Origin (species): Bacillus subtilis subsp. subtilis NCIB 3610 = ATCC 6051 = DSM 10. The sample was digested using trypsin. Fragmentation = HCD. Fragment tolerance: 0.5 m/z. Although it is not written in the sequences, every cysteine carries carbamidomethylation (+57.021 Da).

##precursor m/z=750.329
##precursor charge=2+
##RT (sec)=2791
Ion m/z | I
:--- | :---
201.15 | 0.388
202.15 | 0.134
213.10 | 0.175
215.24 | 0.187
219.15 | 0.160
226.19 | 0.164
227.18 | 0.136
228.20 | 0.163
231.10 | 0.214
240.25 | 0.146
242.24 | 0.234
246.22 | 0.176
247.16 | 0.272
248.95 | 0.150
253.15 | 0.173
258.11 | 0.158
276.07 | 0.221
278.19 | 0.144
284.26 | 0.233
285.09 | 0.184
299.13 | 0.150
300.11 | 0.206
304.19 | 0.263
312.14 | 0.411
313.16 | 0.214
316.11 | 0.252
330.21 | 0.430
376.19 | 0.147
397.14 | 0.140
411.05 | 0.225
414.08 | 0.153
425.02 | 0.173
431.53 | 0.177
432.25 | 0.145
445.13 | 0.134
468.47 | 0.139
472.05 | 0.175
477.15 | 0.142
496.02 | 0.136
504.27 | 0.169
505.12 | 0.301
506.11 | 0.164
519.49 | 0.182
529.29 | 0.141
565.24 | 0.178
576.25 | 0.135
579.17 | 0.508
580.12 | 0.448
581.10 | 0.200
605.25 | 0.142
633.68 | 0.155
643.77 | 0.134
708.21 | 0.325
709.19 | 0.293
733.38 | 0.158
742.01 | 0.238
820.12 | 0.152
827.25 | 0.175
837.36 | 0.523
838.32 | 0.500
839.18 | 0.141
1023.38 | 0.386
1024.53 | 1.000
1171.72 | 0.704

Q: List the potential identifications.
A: EAEFWEEFQER (99%)

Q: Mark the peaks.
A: b2 201.15, y2 304.19, b3-H2O 312.14, b3 330.21, y3 432.25, b4 477.15, y4 579.17, y5 708.21, y6 837.36, y7 1023.38

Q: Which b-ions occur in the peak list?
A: b2, b3 and b4.

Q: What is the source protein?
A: Putative bacteriocin-SkfA transport system permease protein SkfF (skfF, O31428), residues 223 to 233.